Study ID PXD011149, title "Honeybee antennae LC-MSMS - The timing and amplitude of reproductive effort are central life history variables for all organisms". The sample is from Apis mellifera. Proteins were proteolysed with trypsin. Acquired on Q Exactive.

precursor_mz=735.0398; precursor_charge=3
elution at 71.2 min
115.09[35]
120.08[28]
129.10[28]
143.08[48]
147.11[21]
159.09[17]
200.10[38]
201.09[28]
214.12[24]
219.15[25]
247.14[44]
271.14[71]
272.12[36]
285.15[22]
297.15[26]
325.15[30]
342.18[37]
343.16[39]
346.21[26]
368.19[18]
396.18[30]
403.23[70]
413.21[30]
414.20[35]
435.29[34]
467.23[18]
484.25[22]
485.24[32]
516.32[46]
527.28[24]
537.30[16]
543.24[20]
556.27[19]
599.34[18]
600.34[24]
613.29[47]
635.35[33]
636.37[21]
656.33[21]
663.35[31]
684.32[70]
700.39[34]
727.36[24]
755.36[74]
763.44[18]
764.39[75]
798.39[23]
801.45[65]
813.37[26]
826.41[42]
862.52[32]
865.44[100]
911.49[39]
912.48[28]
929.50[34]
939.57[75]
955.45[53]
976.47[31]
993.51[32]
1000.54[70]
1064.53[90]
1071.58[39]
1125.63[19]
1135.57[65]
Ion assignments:
115.09 → a2
129.10 → y1-H2O
143.08 → b2
147.11 → y1
200.10 → int. AQ
201.09 → int. AE
214.12 → int. AAA
271.14 → b3
272.12 → int. AAE
325.15 → b4-NH3
342.18 → b4
343.16 → int. AAAE
346.21 → y3
396.18 → b5-NH3
403.23 → y4
413.21 → b5
467.23 → b6-NH3
484.25 → b6
516.32 → y5
613.29 → b7
663.35 → y6
684.32 → b8
755.36 → b9
764.39 → y7
801.45 → y8-CH4SO
826.41 → b10
865.44 → y8
929.50 → y9-CH4SO
955.45 → b11
976.47 → y9-NH3
993.51 → y9
1000.54 → y10-CH4SO
1064.53 → y10
1071.58 → y11-CH4SO
1135.57 → y11
Proposed peptide: AAQAAAEAAAELAAQTTM(ox)LGQAK 0.99
PTMs: oxidation on M18 | Monoisotopic mass: 2202.0950 Da | Intensity explained: 67% | Bond coverage: 20 of 22 | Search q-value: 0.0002 | Protein match: Antifreeze protein Maxi (102654146, A0A7M7H625) | Position in protein: 191-213 | Measured neutral mass: 2202.098 Da